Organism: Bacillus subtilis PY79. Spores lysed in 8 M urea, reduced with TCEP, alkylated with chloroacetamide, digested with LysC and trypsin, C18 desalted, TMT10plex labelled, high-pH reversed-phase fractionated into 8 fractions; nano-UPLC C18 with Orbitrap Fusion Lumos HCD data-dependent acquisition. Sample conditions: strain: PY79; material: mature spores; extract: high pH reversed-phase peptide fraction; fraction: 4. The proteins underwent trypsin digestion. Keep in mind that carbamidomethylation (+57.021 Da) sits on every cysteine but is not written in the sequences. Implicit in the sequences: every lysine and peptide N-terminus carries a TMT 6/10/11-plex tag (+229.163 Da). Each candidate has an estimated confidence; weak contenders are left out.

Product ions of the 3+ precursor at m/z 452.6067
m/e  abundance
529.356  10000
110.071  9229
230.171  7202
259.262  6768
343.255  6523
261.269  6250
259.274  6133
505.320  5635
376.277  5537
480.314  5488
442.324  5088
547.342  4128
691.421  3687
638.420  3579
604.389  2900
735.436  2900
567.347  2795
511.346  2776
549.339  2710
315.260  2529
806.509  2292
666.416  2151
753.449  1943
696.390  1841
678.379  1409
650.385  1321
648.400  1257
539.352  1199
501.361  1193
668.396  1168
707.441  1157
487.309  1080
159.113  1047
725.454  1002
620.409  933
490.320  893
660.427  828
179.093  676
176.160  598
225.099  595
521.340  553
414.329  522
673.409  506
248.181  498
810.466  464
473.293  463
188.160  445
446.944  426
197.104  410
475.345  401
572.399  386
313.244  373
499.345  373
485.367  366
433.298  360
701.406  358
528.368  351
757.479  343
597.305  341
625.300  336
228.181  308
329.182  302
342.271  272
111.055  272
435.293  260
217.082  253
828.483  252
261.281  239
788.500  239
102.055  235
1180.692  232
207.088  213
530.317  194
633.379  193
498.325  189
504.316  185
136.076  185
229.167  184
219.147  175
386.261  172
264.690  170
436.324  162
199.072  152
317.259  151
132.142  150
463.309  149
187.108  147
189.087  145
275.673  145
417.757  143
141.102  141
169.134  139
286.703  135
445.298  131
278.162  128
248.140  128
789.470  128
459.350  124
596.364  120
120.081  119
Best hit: IHSEIGNK - very strong, 99%
Modifications: only the fixed ones
Mass error: +0.6 ppm
Matched intensity: 38%
Cleavages seen: 7 of 7
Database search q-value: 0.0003
Protein: GTP pyrophosphokinase (relA, O54408)
Organism: Bacillus subtilis
Observed mass: 1354.798 Da
Stretches of unproven order: none
Interpreted peaks: 376.28: y1, 490.32: y2, 547.34: y3, 660.43: y4, 789.47: y5, 343.26: b1, 480.31: b2, 567.35: b3, 696.39: b4, 473.29: y2-NH3, 530.32: y3-NH3, 549.34: b3-H2O, 678.38: b4-H2O, 315.26: a1, 539.35: a3, 668.40: a4, 102.06: imm E, 110.07: imm H, 230.17: tag ion